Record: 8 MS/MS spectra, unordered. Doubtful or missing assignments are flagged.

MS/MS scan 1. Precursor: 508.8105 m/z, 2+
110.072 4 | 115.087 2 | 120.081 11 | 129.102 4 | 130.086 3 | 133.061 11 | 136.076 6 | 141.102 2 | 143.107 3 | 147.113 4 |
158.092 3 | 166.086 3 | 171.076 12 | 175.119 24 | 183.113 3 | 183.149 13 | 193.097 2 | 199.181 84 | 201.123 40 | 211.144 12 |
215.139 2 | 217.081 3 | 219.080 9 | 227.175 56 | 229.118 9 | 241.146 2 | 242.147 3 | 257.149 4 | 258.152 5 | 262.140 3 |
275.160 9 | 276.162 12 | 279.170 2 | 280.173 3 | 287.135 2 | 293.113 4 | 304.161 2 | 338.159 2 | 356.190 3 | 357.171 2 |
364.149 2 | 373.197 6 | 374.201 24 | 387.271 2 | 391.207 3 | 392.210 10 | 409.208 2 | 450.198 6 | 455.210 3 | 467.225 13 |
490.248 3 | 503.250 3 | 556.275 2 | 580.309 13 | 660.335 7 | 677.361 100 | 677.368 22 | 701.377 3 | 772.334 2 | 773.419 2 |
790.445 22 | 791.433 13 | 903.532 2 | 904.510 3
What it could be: {"LIIPLYER": "55%", "LIIPIYER": "40%"}
Fragment annotation (best match):
mz,ion
677.361,y(5)
199.181,a(2)
227.175,b(2)
175.119,y(1)
790.445,y(6)
183.149,internal IP-CO
467.225,y(3)
580.309,y(4)
211.144,internal IP
660.335,y(5)-NH3
450.198,y(3)-NH3
136.076,immonium Y
293.113,internal YE
503.250,internal PLYE
158.092,y(1)-NH3
287.135,y(2)-NH3
304.161,y(2)
773.419,y(6)-NH3
903.532,y(7)

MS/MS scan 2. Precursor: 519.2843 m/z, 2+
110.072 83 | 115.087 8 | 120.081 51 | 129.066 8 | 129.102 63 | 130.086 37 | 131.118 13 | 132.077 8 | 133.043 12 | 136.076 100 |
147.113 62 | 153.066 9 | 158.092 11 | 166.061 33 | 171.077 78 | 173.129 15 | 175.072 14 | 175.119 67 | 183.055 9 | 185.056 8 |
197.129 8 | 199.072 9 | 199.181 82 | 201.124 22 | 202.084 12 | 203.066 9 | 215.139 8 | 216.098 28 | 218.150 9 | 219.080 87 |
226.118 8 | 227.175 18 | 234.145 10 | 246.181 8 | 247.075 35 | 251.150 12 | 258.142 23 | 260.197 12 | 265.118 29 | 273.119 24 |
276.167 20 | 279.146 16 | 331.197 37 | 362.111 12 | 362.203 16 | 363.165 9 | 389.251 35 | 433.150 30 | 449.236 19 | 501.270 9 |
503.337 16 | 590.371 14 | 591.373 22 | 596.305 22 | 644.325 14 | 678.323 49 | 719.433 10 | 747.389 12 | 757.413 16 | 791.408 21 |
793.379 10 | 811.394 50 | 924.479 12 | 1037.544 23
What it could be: {"ILSQFSSQK": "95%"}
Elemental formula: C46H76N12O15
Stretches of unproven order: S3-Q4, S7-Q8
Fragment annotation:
mz,ion
199.181,a(2)
129.102,y(1)-H2O
147.113,y(1)
120.081,immonium F
811.394,y(7)
130.086,y(1)-NH3
258.142,y(2)-NH3
596.305,y(5)
449.236,y(4)
227.175,b(2)
362.203,y(3)
924.479,y(8)
793.379,y(7)-H2O
363.165,internal SQF

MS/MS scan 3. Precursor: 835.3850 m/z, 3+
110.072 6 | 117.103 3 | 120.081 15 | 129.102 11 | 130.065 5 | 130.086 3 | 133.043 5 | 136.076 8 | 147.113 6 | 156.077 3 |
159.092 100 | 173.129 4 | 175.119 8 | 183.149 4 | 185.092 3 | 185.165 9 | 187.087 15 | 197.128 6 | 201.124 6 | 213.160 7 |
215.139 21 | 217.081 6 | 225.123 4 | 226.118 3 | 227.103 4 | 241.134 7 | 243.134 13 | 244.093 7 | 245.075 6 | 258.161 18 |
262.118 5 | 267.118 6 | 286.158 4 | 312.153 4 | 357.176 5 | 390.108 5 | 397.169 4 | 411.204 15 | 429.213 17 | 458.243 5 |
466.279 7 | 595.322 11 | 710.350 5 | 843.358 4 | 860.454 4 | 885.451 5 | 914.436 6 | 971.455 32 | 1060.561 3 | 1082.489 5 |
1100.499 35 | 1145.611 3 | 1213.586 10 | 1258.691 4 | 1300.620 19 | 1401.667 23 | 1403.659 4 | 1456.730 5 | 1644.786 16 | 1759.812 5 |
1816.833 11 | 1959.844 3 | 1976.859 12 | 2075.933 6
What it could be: unassigned

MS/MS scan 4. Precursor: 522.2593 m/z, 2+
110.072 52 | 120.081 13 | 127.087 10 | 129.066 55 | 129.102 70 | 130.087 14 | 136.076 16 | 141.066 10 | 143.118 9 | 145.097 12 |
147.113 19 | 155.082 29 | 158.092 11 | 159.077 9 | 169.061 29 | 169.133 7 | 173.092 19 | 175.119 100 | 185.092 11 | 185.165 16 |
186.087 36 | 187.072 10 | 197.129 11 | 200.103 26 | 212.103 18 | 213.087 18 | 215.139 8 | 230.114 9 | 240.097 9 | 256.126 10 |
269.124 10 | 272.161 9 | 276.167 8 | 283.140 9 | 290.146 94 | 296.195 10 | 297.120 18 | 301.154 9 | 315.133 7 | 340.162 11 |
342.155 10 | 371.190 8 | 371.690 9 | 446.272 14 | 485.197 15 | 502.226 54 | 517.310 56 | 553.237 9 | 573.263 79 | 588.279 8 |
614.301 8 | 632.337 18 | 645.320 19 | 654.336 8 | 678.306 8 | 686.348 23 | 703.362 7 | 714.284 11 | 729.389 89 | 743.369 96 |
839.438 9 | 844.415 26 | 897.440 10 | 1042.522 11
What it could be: {"EGQPDAGLTR": "98%"}
Elemental formula: C42H70N14O17
Stretches of unproven order: E1-G2, G7-L8
Fragment annotation:
mz,ion
175.119,y(1)
729.389,y(7)
517.310,y(5)
169.061,b(2)-H2O
297.120,b(3)-H2O
632.337,y(6)
446.272,y(4)
158.092,y(1)-NH3
187.072,b(2)
897.440,y(9)-NH3
159.077,a(2)
283.140,internal GQP
839.438,y(8)-H2O
272.161,internal GLT
276.167,y(2)
315.133,b(3)

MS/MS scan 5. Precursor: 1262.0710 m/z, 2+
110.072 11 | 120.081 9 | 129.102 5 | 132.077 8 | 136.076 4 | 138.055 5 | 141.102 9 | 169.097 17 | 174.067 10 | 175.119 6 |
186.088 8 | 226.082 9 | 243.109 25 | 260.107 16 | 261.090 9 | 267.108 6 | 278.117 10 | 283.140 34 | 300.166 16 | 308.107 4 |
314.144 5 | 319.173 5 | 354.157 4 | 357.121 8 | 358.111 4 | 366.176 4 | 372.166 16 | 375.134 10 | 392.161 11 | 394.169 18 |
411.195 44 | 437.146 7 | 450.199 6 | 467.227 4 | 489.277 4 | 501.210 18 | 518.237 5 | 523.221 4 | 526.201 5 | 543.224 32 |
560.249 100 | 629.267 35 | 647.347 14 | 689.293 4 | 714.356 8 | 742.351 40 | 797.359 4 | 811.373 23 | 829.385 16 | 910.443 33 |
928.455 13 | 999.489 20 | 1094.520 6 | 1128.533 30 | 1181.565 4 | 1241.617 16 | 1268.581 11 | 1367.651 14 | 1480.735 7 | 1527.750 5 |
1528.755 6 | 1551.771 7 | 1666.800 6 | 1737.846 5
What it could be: unknown

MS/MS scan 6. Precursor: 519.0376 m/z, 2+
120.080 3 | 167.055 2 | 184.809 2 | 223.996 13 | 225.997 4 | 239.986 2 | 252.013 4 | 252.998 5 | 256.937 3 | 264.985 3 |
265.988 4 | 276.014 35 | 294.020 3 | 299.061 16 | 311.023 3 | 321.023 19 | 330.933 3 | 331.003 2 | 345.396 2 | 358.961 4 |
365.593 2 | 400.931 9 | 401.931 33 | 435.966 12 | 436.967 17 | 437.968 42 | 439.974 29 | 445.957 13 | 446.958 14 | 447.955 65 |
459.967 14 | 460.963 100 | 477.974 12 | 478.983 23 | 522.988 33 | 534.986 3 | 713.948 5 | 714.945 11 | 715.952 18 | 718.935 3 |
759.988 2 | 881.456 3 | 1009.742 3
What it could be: none found

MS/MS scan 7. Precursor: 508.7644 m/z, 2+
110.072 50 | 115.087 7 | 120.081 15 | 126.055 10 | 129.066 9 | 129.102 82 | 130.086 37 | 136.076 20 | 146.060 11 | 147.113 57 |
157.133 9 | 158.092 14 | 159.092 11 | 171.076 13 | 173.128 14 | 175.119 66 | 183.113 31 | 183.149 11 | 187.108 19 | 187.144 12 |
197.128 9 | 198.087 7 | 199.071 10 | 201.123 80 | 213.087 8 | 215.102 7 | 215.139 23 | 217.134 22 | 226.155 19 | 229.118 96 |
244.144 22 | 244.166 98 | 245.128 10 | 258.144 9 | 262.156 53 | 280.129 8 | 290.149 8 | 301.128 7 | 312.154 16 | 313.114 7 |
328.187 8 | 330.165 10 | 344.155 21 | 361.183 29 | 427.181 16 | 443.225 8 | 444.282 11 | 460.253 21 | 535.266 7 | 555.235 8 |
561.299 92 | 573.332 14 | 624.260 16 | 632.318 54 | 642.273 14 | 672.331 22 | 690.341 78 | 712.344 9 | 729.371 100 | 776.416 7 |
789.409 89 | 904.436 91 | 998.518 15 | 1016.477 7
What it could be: {"QSDLESLPK": "80%", "something else": "20%"}
Fragment annotation:
mz,ion
244.166,y(2)
129.102,y(1)-H2O
147.113,y(1)
130.086,y(1)-NH3
226.155,y(2)-H2O
427.181,b(4)-NH3
573.332,y(5)
642.273,b(6)-H2O
444.282,y(4)
199.071,b(2)-NH3
555.235,b(5)-H2O
198.087,b(2)-H2O
313.114,b(3)-H2O

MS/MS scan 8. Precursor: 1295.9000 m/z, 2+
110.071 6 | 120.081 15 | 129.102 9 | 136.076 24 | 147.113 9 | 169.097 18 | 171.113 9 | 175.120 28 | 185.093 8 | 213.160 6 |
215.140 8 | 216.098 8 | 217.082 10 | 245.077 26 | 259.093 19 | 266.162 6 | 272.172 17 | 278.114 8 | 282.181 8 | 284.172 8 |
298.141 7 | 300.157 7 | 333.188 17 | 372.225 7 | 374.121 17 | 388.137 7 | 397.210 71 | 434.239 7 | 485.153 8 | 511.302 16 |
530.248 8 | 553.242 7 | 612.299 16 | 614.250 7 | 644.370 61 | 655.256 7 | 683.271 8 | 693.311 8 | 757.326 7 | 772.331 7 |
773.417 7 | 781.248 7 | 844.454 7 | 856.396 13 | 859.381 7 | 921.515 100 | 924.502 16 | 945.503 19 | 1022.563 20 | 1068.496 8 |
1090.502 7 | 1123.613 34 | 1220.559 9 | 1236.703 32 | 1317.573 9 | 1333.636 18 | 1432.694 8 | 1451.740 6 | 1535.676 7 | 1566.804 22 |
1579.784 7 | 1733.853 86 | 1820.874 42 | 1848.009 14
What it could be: unassigned

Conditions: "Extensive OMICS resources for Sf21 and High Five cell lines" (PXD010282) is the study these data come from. The study's record names Spodoptera frugiperda and Trichoplusia ni. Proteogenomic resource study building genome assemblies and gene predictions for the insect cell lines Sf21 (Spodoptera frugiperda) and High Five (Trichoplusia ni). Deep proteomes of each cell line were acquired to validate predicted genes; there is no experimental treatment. Digestion protease: trypsin. Fragment m/z values are singly charged equivalents where a charge could be assigned, and as recorded otherwise.